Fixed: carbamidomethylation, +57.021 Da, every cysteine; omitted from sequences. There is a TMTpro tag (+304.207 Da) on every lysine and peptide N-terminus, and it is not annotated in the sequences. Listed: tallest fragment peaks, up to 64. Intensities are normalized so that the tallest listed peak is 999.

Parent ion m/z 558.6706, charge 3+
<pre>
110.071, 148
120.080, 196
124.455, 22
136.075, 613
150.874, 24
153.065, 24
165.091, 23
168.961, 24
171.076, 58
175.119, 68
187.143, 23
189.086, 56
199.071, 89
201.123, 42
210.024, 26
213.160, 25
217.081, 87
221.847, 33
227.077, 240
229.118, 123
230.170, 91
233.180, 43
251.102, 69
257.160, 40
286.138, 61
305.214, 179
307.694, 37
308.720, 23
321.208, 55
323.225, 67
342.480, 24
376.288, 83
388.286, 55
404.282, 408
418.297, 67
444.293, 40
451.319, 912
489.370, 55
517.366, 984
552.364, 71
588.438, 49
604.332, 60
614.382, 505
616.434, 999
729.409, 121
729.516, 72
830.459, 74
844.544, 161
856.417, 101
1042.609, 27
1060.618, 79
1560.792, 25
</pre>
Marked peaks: 451.319: y1; 614.382: y2; 307.694: y2²⁺; 729.409: y3; 830.459: y4; 404.282: b1; 517.366: b2; 616.434: b3; 729.516: b4; 844.544: b5; 1060.618: b7; 1042.609: b7-H2O; 376.288: a1; 489.370: a2; 588.438: a3; 189.086: int(DT-CO); 199.071: int(DT-H2O); 201.123: int(LD-CO); 213.160: int(LV); 217.081: int(DT); 229.118: int(LD); 136.075: immonium Y; 305.214: whole tag
Rank 1: VLVLDTDYK
How sure: 99%
PTMs: only the fixed ones | Elemental formula: C65[13C]14H130N12[15N]4O22 | Backbone bonds with an ion: 8 of 8 | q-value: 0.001 | From protein: Beta-lactoglobulin (LGB, P02754)

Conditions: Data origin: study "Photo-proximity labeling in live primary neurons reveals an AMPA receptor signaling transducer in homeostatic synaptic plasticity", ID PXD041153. Taxon: Rattus norvegicus. Photo-proximity labeling with antibody-conjugated flavin photocatalysts was used in live primary rat neurons to biotinylate and recover proteins near the GluA1 subunit of AMPA receptors. Enriched proteins were quantified by TMT multiplexed proteomics to find interactors, leading to a calcium sensor involved in homeostatic plasticity. Sample conditions: material: primary neurons. Protease used: trypsin. The instrument used was Orbitrap Exploris 480. Note that fragments of known charge are reported as if singly charged.